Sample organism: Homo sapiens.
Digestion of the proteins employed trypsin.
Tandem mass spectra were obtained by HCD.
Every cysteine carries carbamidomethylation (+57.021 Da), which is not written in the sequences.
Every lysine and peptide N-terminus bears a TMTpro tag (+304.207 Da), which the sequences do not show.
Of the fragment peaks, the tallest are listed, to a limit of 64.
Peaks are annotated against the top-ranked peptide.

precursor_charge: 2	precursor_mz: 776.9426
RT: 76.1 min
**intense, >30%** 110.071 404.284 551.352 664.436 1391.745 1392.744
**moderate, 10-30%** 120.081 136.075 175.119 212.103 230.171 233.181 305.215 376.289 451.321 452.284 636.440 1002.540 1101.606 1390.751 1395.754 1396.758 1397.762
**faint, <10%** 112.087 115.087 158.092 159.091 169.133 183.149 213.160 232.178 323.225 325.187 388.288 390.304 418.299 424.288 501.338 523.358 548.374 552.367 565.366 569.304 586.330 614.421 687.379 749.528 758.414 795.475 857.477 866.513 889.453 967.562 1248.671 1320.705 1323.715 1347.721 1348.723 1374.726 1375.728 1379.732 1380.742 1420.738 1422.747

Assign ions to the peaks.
[(175.119, "y1"), (586.330, "y5"), (687.379, "y6"), (758.414, "y7"), (889.453, "y8"), (1002.540, "y9"), (1101.606, "y10"), (452.284, "b1"), (551.352, "b2"), (664.436, "b3"), (795.475, "b4"), (866.513, "b5"), (967.562, "b6"), (158.092, "y1-NH3"), (569.304, "y5-NH3"), (424.288, "a1"), (523.358, "a2"), (636.440, "a3"), (212.103, "int. PN"), (213.160, "int. VL"), (325.187, "int. PNL"), (112.087, "immonium R-NH3"), (120.081, "immonium F"), (305.215, "cleaved tag")]

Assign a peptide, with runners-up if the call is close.
FVLMATPNLSR [secure]

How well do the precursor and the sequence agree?
Error -3.9 ppm vs. calculated m/z 776.9457.